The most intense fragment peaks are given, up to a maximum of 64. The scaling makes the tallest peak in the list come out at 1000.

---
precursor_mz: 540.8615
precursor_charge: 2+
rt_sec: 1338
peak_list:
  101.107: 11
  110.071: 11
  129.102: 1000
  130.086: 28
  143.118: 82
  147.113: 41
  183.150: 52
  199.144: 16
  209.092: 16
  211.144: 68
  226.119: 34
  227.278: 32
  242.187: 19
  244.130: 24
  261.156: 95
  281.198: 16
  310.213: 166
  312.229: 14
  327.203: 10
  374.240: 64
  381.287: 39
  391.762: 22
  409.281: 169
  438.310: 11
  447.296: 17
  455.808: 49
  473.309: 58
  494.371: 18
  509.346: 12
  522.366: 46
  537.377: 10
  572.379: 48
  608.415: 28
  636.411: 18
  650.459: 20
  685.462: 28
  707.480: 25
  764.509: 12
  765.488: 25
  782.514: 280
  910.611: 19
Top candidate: GLKPIVVINK (firm, 99%)
Mods: none
Calculated monoisotopic mass: 1079.7067 Da
Mass error: +1.6 ppm
Backbone bonds with an ion: 8 of 9
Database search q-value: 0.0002
Ion assignments:
* 101.107 = imm K
* 129.102 = y_1-18
* 130.086 = y_1-17
* 143.118 = a_2
* 147.113 = y_1
* 244.130 = y_2-17
* 261.156 = y_2
* 281.198 = b_3-18
* 310.213 = internal-PIV
* 312.229 = internal-IVV
* 327.203 = internal-VIN
* 374.240 = y_3
* 391.762 = y_7^2
* 409.281 = internal-PIVV
* 438.310 = internal-KPIV
* 447.296 = y_8-17^2
* 455.808 = y_8^2
* 473.309 = y_4
* 509.346 = b_5
* 522.366 = internal-PIVVI
* 572.379 = y_5
* 608.415 = b_6
* 636.411 = internal-PIVVIN
* 685.462 = y_6
* 707.480 = b_7
* 765.488 = y_7-17
* 782.514 = y_7
* 910.611 = y_8

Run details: Enzyme used for proteolysis: trypsin. The method of fragmentation was HCD.